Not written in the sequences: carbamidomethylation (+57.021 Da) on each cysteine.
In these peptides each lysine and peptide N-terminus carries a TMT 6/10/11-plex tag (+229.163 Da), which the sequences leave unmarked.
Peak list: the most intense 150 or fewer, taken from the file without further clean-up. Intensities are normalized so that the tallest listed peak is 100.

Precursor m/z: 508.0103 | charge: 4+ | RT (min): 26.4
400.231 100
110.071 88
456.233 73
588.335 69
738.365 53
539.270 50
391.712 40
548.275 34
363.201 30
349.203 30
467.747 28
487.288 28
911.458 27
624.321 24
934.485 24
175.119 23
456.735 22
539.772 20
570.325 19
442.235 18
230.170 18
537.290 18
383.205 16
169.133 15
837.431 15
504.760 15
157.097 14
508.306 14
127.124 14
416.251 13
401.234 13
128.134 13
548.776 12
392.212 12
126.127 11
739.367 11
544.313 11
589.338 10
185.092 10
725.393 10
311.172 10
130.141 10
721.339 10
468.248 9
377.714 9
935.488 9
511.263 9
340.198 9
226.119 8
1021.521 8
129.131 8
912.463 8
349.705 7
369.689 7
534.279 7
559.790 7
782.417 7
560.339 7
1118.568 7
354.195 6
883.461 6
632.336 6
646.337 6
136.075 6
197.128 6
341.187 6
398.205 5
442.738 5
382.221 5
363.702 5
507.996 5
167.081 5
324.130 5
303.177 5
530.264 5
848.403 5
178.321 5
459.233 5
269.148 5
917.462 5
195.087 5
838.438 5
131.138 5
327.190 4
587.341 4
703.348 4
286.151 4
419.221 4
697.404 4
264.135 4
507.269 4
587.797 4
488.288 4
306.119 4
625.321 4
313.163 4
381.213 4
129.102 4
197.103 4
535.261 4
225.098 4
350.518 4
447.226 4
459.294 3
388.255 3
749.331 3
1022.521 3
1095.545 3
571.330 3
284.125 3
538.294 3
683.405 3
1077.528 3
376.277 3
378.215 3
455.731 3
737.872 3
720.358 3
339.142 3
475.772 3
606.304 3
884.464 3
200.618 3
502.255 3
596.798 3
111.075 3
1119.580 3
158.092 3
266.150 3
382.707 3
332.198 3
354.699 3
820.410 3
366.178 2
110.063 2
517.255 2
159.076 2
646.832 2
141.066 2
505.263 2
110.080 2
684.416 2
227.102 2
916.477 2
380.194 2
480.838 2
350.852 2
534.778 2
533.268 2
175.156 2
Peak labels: {"175.119": "y1", "303.177": "y2", "400.231": "y3", "200.618": "y3^2+", "537.290": "y4", "269.148": "y4^2+", "624.321": "y5", "738.365": "y6", "369.689": "y6^2+", "837.431": "y7", "419.221": "y7^2+", "934.485": "y8", "467.747": "y8^2+", "1021.521": "y9", "511.263": "y9^2+", "1118.568": "y10", "559.790": "y10^2+", "416.251": "b1", "487.288": "b2", "588.335": "b3", "725.393": "b4", "363.201": "b4^2+", "782.417": "b5", "391.712": "b5^2+", "911.458": "b6", "456.233": "b6^2+", "504.760": "b7^2+", "1095.545": "b8", "548.275": "b8^2+", "596.798": "b9^2+", "646.337": "b10^2+", "158.092": "y1-NH3", "286.151": "y2-NH3", "382.221": "y3-H2O", "383.205": "y3-NH3", "720.358": "y6-H2O", "820.410": "y7-NH3", "916.477": "y8-H2O", "917.462": "y8-NH3", "459.233": "y8-NH3^2+", "502.255": "y9-H2O^2+", "570.325": "b3-H2O", "354.195": "b4-H2O^2+", "382.707": "b5-H2O^2+", "447.226": "b6-H2O^2+", "1077.528": "b8-H2O", "539.270": "b8-H2O^2+", "587.797": "b9-H2O^2+", "737.872": "b12-H2O^2+", "388.255": "a1", "459.294": "a2", "560.339": "a3", "697.404": "a4", "883.461": "a6", "157.097": "internal PS-CO", "167.081": "internal PS-H2O", "169.133": "internal PV-CO", "185.092": "internal PS", "195.087": "internal HG", "197.103": "internal SH-CO", "197.128": "internal PV", "225.098": "internal SH", "226.119": "internal PQ", "227.102": "internal EP", "284.125": "internal GEP", "306.119": "internal HGE-H2O", "311.172": "internal PVN", "324.130": "internal HGE", "339.142": "internal NSH", "381.213": "internal PSPV", "398.205": "internal SPVN", "535.261": "internal PVNSH", "110.071": "immonium H", "230.170": "cleaved tag", "126.127": "reporter ion", "127.124": "reporter ion", "128.134": "reporter ion", "129.131": "reporter ion", "130.141": "reporter ion", "131.138": "reporter ion", "111.075": "immonium H iso1", "354.699": "b4-H2O^2+ iso1", "363.702": "b4^2+ iso1", "392.212": "b5^2+ iso1", "401.234": "y3 iso1", "456.735": "b6^2+ iso1", "468.248": "y8^2+ iso1", "488.288": "b2 iso1", "505.263": "b7^2+ iso1", "538.294": "y4 iso1", "539.772": "b8-H2O^2+ iso1", "548.776": "b8^2+ iso1", "571.330": "b3-H2O iso1", "589.338": "b3 iso1", "625.321": "y5 iso1", "739.367": "y6 iso1", "838.438": "y7 iso1", "884.464": "a6 iso1", "912.463": "b6 iso1", "935.488": "y8 iso1", "1022.521": "y9 iso1", "1119.580": "y10 iso1"}
Matches:
* WATHGEPSPVNSHPQR	near certain
PTMs: only the fixed ones
Monoisotopic mass: 2028.0129 Da
Explained intensity: 84%
Bonds covered: 15 of 15
Protein match: Glutamine--fructose-6-phosphate aminotransferase [isomerizing] 1 (GFPT1, Q06210)
Residues: 96-111
Organism: Homo sapiens
Residues the ladder does not order: none

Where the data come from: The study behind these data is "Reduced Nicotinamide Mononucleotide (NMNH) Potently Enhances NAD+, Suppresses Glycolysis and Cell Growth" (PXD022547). Species: Homo sapiens. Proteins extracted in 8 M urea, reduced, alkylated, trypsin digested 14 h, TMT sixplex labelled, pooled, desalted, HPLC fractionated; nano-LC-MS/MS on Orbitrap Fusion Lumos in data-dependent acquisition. Sample details: material: cultured cells. The protein sample was treated with trypsin for digestion. Instrument used: Orbitrap Fusion Lumos. Fragmentation used: HCD.